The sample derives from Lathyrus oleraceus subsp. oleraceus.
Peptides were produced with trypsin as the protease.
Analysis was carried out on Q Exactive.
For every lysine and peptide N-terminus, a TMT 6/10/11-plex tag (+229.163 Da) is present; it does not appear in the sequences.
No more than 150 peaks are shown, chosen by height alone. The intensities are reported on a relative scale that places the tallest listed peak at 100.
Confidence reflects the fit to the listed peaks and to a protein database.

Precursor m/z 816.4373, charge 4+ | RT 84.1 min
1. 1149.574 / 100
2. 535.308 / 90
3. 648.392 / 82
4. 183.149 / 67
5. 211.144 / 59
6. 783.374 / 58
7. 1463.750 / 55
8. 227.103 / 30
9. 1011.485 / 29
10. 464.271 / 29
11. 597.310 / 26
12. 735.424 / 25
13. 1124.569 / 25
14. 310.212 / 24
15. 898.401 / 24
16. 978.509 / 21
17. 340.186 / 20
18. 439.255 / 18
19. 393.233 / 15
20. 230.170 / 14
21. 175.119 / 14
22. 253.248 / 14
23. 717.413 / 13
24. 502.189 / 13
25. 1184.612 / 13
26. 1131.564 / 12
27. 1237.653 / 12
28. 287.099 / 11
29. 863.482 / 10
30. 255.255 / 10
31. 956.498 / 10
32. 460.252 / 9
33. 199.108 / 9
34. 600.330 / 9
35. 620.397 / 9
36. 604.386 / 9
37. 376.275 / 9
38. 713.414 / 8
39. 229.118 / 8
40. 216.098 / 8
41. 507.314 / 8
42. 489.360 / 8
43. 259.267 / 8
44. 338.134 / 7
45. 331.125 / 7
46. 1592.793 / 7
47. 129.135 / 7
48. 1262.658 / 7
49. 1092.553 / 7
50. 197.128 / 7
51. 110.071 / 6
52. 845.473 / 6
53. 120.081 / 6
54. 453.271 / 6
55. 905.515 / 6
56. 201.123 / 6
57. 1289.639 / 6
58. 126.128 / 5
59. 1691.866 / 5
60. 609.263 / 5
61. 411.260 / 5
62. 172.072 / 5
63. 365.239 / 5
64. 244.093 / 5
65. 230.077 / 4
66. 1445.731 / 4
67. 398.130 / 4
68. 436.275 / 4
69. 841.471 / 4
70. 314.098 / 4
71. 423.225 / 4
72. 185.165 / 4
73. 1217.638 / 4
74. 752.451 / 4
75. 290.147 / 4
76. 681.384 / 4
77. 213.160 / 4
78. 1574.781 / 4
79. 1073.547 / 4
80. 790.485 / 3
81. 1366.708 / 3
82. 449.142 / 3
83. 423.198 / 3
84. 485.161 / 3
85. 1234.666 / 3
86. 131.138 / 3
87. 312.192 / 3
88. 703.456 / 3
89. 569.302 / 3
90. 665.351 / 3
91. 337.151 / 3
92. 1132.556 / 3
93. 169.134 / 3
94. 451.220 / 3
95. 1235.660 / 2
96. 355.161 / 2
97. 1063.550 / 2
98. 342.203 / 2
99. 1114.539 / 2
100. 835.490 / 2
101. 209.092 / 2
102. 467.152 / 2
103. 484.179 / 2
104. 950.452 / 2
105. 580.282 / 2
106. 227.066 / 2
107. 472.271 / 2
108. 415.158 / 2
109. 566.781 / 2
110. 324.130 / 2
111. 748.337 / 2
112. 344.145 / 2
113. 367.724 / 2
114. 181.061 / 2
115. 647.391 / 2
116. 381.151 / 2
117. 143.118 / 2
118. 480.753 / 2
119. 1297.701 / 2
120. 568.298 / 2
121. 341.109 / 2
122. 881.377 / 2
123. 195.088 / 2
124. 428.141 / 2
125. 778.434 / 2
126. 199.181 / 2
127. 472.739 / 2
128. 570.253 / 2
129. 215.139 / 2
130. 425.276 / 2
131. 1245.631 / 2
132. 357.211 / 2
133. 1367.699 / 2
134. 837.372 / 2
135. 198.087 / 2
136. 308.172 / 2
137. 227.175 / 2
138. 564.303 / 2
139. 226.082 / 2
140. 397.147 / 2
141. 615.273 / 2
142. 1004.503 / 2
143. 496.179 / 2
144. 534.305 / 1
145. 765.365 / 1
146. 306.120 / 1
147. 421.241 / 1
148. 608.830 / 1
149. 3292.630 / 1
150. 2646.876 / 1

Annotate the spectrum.
imm. H = 110.071, reporter ion = 126.128, reporter ion = 129.135, reporter ion = 131.138, VP-CO internal = 169.134, NG internal = 172.072, y1 = 175.119, PI-CO internal = 183.149, LV-CO internal = 185.165, HG internal = 195.088, VP internal = 197.128, SQ-H2O internal = 198.087, EP-CO internal = 199.108, IL-CO internal = 199.181, IS internal = 201.123, EP-H2O internal = 209.092, PI internal = 211.144, LV internal = 213.160, SQ internal = 216.098, EP internal = 227.103, IL internal = 227.175, VE internal = 229.118, DN internal = 230.077, intact tag = 230.170, QD internal = 244.093, DNG internal = 287.099, y2 = 290.147, GEH-H2O internal = 306.120, HGI internal = 308.172, LVP internal = 310.212, GEH internal = 324.130, SQD internal = 331.125, PEI internal = 340.186, IVE internal = 342.203, a1 = 365.239, GEHG internal = 381.151, b1 = 393.233, QDNG internal = 415.158, HGID internal = 423.198, a2 = 436.275, PIVE internal = 439.255, PEIL internal = 453.271, y4 = 460.252, b2 = 464.271, a3 = 507.314, b3 = 535.308, y5-NH3 = 580.282, y5 = 597.310, a4 = 620.397, b4 = 648.392, PIVEPE internal = 665.351, PEILLD internal = 681.384, b5-H2O = 717.413, b5 = 735.424, y7-H2O = 765.365, y7 = 783.374, a6 = 835.490, b6-H2O = 845.473, b6 = 863.482, y8-NH3 = 881.377, y8 = 898.401, b7 = 978.509, y9 = 1011.485, b8 = 1092.553, y10 = 1124.569, b9-H2O = 1131.564, b9 = 1149.574, a10 = 1234.666, a10 iso1 = 1235.660, y11 = 1237.653, b10-NH3 = 1245.631, b10 = 1262.658, y12 = 1366.708, y13-H2O = 1445.731, y13 = 1463.750, y14-H2O = 1574.781, y14 = 1592.793, y15 = 1691.866

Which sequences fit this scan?
YAAISQDNGLVPIVEPEILLDGEHGIDR
Est. probability: 0.99

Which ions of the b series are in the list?
b1, b2, b3, b4, b5, b6, b7, b8, b9 and b10.

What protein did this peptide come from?
Fructose-bisphosphate aldolase 1, chloroplastic (Q01516, Pisum sativum), residues 169 to 196; the same sequence is also encoded elsewhere (other genes: 3).

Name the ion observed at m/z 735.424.
The peak at m/z 735.424 belongs to b5, i.e. the first 5 residues (YAAIS), charge 1+.